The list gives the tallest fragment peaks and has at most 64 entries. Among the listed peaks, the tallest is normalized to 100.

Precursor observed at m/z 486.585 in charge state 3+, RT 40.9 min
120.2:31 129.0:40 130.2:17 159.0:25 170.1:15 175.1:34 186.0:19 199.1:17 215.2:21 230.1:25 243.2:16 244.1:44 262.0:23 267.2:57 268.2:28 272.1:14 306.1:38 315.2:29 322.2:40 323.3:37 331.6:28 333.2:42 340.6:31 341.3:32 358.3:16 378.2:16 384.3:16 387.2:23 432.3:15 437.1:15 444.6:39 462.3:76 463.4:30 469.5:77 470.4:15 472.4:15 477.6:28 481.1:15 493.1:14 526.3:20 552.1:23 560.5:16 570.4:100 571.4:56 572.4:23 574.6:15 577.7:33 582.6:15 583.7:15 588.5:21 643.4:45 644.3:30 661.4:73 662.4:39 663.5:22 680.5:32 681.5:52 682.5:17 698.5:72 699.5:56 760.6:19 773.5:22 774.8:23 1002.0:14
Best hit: KTQSESVQTFFR
Probability correct: 99%
Cleavages seen: 9 of 11
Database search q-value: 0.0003
Organism: Methylorubrum extorquens
Measured neutral mass: 1456.733 Da
Assigned peaks:
ion	m/z
y4	570.4
y3	469.5
b6	661.4
y5	698.5
y2	322.2
b8²⁺	444.6
b6 M+1	662.4
y1	175.1
immonium F	120.2
b6²⁺	331.6
b2	230.1
b7	760.6
b3	358.3
b5	574.6
y3 M+1	470.4

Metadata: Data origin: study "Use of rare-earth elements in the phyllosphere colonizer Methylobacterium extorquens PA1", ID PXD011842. Species of origin: Methylorubrum extorquens PA1. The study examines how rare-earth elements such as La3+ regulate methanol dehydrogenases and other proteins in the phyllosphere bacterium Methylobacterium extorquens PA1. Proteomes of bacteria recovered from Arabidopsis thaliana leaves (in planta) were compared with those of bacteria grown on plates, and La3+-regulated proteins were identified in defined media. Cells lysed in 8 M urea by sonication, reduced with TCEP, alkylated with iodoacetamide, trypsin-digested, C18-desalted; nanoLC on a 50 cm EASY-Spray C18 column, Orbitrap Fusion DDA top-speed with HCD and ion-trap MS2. Proteins were proteolysed with trypsin. Mass spectrometer Orbitrap Fusion, fragmentation HCD. Low-resolution MS/MS; allow 0.5 m/z on fragment masses.